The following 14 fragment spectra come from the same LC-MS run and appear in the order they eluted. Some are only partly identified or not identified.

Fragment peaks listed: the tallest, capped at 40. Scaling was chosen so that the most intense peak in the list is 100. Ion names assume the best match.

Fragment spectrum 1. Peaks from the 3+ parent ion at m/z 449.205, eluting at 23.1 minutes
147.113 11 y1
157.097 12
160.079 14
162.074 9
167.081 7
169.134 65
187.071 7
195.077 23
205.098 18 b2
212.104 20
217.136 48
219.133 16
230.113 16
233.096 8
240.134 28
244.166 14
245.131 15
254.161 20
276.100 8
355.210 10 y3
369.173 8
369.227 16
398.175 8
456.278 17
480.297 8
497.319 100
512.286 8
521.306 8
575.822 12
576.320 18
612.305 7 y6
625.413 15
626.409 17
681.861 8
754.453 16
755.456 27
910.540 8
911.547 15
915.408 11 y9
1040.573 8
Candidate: FGEPSSEAADHAK
Match confidence: 0.60

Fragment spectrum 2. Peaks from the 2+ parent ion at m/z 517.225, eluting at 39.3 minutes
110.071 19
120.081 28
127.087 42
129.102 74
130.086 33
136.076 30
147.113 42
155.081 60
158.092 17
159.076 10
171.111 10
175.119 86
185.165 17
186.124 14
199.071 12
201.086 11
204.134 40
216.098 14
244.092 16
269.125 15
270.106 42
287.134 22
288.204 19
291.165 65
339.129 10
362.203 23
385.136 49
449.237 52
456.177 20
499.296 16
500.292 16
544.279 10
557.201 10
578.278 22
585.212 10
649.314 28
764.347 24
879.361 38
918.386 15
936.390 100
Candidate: no peptide assigned

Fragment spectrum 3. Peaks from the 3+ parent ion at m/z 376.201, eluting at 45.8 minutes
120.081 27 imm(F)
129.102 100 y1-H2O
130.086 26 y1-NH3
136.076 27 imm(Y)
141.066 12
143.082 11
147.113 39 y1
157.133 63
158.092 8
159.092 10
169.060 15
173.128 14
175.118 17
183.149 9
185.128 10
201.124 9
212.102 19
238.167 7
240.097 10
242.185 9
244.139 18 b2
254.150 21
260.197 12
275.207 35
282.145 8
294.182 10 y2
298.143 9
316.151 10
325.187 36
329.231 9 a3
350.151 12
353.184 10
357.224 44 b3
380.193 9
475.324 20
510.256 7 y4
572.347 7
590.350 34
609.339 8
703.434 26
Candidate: SRLPYDTFK
Match confidence: 0.90

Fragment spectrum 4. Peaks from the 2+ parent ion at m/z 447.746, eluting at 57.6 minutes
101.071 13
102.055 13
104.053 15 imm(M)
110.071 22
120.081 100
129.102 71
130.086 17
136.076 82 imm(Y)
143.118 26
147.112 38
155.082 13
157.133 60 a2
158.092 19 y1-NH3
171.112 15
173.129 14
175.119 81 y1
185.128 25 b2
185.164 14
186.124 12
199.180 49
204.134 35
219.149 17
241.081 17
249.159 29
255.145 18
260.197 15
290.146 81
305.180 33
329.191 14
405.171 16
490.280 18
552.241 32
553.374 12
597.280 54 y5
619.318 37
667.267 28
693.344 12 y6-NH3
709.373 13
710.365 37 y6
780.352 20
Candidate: ALIGMYAR
Match confidence: 0.60

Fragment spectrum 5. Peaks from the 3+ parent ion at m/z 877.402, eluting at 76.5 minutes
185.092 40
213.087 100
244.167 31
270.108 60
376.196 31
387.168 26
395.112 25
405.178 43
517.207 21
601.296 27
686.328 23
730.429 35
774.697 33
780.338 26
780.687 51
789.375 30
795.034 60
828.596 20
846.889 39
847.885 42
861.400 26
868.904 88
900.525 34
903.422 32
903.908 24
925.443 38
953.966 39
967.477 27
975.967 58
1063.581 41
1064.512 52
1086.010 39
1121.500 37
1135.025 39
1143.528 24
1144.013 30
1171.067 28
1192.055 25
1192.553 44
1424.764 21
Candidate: unidentified

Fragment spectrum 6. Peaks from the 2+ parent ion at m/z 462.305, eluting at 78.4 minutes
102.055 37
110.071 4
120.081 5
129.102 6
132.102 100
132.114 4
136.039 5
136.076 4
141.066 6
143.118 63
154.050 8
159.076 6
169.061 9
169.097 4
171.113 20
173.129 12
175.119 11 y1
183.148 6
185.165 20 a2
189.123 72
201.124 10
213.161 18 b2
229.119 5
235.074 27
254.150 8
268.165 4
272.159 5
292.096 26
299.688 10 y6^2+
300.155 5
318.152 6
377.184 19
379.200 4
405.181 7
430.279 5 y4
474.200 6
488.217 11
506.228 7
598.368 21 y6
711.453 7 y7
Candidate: IVLPAVVGR
Match confidence: 0.75

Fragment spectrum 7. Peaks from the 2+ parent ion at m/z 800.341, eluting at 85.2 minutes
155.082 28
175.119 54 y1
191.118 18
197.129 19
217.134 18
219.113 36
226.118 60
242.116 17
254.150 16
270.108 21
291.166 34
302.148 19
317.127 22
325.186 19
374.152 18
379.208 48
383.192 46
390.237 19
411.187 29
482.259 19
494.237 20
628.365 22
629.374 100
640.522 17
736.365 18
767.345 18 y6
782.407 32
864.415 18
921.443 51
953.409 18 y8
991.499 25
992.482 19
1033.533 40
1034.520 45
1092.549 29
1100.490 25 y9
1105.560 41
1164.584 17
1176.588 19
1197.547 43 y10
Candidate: GSEEPFGEVFEGC(cam)R
Match confidence: 0.80

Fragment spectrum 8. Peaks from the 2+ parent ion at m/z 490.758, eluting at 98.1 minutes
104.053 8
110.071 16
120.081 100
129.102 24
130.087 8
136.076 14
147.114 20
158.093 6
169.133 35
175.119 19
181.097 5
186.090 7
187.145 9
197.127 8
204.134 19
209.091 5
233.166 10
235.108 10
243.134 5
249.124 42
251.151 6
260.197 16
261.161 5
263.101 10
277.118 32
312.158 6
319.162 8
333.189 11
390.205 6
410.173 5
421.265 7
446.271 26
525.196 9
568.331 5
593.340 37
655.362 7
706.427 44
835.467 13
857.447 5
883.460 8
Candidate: unknown

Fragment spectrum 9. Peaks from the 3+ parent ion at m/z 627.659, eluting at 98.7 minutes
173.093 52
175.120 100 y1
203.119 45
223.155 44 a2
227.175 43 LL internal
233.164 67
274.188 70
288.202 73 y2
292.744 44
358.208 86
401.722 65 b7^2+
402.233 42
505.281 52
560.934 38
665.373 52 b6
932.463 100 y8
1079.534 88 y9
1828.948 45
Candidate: HLLAMVHFAMAQQDIR
Match confidence: 0.90

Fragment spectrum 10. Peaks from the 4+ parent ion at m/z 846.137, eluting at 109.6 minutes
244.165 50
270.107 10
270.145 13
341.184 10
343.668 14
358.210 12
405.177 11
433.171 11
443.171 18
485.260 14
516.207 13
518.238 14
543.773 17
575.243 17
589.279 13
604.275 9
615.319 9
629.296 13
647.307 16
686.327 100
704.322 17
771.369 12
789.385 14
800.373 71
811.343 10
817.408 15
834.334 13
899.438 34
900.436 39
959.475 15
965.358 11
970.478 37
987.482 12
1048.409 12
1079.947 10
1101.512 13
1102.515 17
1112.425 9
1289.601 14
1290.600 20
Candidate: no peptide assigned
Some peaks fit a peptide that may have been co-isolated: AAPDGYTIGISTVSTMAVNPAC(cam)NPK (3+, m/z 845.75): y2 244.165, y3 358.210, y4 518.238, b6 575.243, y5 589.279, y6 686.327, y7 800.373, y8 899.438, y9 970.478, y10 1101.512, y12 1289.601

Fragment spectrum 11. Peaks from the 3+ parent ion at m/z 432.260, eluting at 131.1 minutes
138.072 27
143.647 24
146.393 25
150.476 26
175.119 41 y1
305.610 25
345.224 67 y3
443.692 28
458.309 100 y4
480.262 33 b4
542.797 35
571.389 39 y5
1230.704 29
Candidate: KFGFPFILAVR
Match confidence: 0.98

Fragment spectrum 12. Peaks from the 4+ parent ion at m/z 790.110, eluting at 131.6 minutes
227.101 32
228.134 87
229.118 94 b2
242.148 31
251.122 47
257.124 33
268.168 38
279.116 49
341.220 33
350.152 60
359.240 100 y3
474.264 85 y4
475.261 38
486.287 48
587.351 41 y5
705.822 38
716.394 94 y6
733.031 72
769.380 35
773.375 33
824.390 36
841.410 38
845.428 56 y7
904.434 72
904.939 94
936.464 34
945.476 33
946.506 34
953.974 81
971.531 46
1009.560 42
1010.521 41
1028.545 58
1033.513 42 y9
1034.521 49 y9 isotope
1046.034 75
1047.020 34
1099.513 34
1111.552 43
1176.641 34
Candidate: EVVQQMLDNELAYHC(cam)YMSTEELDALR
Match confidence: 0.90

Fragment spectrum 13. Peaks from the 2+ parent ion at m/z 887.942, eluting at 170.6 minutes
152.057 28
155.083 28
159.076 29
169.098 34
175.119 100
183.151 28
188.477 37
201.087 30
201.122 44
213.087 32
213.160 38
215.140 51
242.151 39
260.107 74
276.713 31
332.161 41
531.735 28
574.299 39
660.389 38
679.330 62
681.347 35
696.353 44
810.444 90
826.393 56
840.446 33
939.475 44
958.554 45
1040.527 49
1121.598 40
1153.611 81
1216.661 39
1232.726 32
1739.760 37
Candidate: unassigned

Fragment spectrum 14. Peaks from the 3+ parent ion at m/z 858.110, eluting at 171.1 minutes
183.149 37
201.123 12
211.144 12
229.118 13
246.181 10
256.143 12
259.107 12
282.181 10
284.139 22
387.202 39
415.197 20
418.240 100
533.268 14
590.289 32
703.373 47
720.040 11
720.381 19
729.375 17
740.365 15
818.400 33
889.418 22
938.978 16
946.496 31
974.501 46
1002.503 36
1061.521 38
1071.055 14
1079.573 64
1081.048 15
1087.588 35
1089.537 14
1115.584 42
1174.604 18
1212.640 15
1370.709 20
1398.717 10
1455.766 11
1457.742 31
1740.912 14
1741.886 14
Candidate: none found

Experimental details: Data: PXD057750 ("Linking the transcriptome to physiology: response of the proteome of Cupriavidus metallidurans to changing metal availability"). The sample comes from Cupriavidus metallidurans CH34. The sample: medium: Tris-buffered mineral salt medium with sodium gluconate. Digestion of the proteins employed trypsin. For these measurements the instrument was Orbitrap Exploris 480 and fragmentation was done by HCD.